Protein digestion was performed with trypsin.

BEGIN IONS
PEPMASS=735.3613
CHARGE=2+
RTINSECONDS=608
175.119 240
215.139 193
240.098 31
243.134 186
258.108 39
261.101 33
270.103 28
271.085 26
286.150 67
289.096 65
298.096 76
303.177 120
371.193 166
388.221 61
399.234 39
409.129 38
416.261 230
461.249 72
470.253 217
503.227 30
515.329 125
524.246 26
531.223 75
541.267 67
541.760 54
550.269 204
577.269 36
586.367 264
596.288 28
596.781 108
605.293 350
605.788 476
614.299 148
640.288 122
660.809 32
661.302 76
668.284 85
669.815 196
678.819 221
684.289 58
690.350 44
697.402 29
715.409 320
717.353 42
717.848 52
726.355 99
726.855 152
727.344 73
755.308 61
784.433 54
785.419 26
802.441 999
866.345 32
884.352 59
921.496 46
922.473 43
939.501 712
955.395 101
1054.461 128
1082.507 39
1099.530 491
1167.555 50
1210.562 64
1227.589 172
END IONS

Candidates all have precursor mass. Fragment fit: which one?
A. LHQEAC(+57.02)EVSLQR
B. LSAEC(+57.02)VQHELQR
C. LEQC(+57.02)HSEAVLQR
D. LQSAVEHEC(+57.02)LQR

C

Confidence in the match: very strong, 99%
Labelled peaks:
802.441  y7+
939.501  y8+
1099.530  y9+
605.788  y10-NH3++
605.293  y10-H2O++
715.409  y6+
586.367  y5+
175.119  y1+
416.261  y3+
678.819  y11++
470.253  y8++
550.269  y9++
669.815  y11-H2O++
215.139  a2+
243.134  b2+
1227.589  y10+
371.193  b3+
726.855  prec-NH3++
614.299  y10++
1054.461  b9+
515.329  y4+
640.288  a5+
303.177  y2+
955.395  b8+
726.355  prec-H2O++
668.284  b5+
298.096  C(+57.02)H internal
531.223  b4+
461.249  y8-H2O++
541.267  y9-H2O++
286.150  y2-NH3+
289.096  QC(+57.02) internal
1210.562  y10-NH3+
755.308  b6+
884.352  b7+
784.433  y7-H2O+
541.760  y9-NH3++
1167.555  b10+
921.496  y8-H2O+
922.473  y8-NH3+
399.234  y3-NH3+
258.108  EQ internal
1082.507  y9-NH3+
261.101  QC(+57.02)-CO internal
866.345  b7-H2O+
240.098  EQ-H2O internal
503.227  a4+
697.402  y6-H2O+
270.103  C(+57.02)H-CO internal
785.419  y7-NH3+